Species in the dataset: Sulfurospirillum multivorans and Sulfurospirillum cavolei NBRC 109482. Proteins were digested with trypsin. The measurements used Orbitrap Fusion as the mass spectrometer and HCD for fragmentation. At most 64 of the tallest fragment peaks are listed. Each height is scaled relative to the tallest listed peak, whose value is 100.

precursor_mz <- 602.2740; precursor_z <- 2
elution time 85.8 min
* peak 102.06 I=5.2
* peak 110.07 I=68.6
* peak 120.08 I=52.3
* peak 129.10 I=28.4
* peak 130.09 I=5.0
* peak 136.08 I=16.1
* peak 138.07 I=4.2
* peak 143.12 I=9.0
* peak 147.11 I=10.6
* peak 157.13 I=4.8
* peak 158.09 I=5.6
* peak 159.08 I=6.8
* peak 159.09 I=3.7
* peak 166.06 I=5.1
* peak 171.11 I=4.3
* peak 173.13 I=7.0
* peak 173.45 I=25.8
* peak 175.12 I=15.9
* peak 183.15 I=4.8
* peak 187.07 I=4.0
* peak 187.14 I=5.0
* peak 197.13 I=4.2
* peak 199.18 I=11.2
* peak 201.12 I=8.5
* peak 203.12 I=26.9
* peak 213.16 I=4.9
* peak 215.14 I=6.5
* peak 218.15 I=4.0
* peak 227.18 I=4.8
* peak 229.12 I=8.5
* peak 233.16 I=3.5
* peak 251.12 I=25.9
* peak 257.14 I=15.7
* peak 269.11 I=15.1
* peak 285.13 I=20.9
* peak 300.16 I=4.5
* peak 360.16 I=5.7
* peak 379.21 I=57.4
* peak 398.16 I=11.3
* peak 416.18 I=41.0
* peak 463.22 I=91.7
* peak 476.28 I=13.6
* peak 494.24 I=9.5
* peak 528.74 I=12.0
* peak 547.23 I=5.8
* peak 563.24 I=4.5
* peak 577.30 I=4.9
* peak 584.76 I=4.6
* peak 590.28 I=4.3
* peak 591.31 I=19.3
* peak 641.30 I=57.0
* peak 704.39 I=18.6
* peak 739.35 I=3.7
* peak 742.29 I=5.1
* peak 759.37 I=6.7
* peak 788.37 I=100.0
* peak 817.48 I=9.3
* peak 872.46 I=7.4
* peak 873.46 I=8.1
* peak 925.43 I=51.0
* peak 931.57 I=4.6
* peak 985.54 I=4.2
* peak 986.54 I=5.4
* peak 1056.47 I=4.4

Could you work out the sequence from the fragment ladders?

The 2+ precursor at m/z 602.2740 corresponds to a neutral mass of 1202.533 Da.

y series, read from the C-terminus, starting from water plus a proton (19.018):
y1 175.12: +156.10 = R
y3 379.21: +204.09 = a gap that may be F + G (this step gives no order)
y4 494.24: +115.03 = D
y5 641.30: +147.06 = F
y6 788.37: +147.07 = F
y7 925.43: +137.06 = H
y8 1056.47: +131.04 = M
Spacing between the final y ion and MH+: 147.07 = F

b ladder, read from the N-terminal end, beginning with a proton (1.007):
b? 416.18: +415.17 = a gap (residues unknown)
b? 563.24: +147.06 = F

Putting the steps together: FMHFFD<204.09>R. This is not a full sequence.

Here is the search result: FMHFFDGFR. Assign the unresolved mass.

204.09 = GF (calculated 204.090)
Calculated mass 1202.533 Da; observed 1202.533 Da.

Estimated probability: 99%
Peaks accounted for:
m/z 110.07: imm. H
m/z 120.08: imm. F
m/z 158.09: y1-NH3
m/z 175.12: y1
m/z 251.12: a2
m/z 257.14: internal HF-CO
m/z 269.11: internal MH
m/z 285.13: internal HF
m/z 379.21: y3
m/z 398.16: b3-H2O
m/z 416.18: b3
m/z 463.22: y7++
m/z 494.24: y4
m/z 528.74: y8++
m/z 547.23: internal HFFD
m/z 563.24: b4
m/z 641.30: y5
m/z 788.37: y6
m/z 925.43: y7
m/z 1056.47: y8